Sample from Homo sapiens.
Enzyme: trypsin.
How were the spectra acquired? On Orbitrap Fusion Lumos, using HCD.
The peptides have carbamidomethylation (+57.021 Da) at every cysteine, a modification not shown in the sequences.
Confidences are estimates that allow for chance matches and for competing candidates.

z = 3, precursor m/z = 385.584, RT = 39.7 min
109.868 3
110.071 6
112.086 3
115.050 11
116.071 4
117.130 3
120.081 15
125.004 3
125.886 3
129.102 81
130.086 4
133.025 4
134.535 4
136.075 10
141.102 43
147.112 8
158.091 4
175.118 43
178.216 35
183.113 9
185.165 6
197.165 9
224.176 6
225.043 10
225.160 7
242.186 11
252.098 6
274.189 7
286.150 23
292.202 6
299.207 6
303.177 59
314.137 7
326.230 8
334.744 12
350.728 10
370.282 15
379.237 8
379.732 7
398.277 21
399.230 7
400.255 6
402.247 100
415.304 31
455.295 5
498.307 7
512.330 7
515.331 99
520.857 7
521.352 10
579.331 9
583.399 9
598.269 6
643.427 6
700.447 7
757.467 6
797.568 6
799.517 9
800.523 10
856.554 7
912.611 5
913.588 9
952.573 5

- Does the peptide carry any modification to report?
  Yes. On the peptide: a diglycine remnant of ubiquitin on K5.

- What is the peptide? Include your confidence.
  KLGVK[+114.0429]LVQR
Confidence: 99%

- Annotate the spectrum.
  y3: 402.247
y4: 515.331
y2: 303.177
y1: 175.118
b3-H2O++: 141.102
y2-NH3: 286.150
b4: 398.277
a4: 370.282
b2: 242.186
y5++: 379.237
y4-NH3: 498.307
b2-NH3: 225.160
b2-H2O: 224.176
y5: 757.467
b3: 299.207
VK[+114.0429]L internal: 455.295
y1-NH3: 158.091
imm. R-NH3: 112.086

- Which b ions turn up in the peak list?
  b2, b3 and b4.

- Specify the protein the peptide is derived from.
  Tubulin-specific chaperone D (TBCD, Q9BTW9), residues 295 to 303.

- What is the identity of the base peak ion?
  The ion at m/z 402.247 is y3, corresponding to the last 3 residues (VQR), charge 1+.